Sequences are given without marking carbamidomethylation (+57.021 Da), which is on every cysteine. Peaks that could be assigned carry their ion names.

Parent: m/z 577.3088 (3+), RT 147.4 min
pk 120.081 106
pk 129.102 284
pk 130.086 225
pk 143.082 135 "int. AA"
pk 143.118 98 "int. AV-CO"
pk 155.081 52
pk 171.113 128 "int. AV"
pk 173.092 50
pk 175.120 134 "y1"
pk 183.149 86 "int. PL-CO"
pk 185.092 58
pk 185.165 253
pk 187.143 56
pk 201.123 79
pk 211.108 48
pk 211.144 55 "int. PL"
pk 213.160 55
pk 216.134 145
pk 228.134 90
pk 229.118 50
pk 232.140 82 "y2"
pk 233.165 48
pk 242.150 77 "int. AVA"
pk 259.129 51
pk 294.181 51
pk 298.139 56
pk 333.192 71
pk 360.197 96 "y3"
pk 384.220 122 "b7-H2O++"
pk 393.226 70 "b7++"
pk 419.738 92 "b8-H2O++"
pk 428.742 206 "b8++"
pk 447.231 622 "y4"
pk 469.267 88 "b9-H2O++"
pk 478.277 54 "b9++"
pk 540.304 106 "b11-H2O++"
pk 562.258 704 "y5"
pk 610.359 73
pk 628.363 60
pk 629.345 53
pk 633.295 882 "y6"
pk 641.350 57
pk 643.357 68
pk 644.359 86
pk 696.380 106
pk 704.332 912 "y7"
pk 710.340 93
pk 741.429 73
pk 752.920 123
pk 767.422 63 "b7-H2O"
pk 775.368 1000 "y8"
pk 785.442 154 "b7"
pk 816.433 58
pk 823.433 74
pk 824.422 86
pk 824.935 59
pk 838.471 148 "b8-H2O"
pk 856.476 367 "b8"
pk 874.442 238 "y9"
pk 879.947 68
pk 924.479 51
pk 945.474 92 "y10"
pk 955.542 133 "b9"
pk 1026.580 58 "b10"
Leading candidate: SK[+14.0157]TPLTE[+14.0157]AVAAADSQGR
P(correct): 45%
Next best: something unlisted (55%)
Neutral mass: 1728.905 Da

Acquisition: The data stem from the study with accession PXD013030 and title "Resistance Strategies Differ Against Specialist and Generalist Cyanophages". The proteins had been digested by trypsin. Mass spectrometer: Q Exactive. Fragmentation method: HCD.